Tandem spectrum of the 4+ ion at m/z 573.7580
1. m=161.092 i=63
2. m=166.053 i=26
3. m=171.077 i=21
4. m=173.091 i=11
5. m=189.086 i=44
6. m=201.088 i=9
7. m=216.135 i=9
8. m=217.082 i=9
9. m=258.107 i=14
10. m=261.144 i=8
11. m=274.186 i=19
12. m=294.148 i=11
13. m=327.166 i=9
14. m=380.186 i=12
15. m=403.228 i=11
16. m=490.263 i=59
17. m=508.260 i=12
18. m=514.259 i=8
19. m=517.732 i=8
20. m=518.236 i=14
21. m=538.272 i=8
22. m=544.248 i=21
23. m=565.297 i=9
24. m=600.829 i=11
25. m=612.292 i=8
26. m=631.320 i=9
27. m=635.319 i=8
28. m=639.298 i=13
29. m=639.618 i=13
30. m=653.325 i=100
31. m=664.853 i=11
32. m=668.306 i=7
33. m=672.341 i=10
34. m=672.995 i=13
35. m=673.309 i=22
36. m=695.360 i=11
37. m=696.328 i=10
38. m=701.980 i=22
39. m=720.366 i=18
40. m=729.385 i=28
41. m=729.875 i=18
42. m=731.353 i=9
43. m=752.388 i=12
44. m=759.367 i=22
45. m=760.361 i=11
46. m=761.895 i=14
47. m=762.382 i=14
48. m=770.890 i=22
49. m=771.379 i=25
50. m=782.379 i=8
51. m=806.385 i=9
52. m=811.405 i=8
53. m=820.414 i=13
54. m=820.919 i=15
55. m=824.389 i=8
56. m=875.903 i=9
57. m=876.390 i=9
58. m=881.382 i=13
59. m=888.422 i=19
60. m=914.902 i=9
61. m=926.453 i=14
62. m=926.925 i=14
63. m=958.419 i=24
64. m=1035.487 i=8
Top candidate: TSSTSYNRGDSTFESKSYKM[+15.9949] (firm)
Error: +0.7 ppm | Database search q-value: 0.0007 | Neutral mass: 2291.003 Da
Ion assignments: {"161.092": "a2", "189.086": "b2", "166.053": "y1", "958.419": "y16++", "701.980": "y18+++", "759.367": "y6", "171.077": "b2-H2O", "544.248": "y4", "888.422": "y7", "518.236": "y8++", "258.107": "b3-H2O", "639.298": "y16+++", "380.186": "y6++", "294.148": "y2", "672.341": "y5", "914.902": "y15++", "1035.487": "y8", "824.389": "y14-H2O++", "612.292": "y10++"}

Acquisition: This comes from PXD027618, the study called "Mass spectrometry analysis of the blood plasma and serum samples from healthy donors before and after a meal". The material is from Homo sapiens. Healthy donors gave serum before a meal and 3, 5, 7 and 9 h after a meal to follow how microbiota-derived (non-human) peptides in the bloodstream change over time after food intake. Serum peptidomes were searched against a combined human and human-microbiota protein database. The peptides went into the measurement without being digested by a protease. The peptides were measured on Q Exactive HF.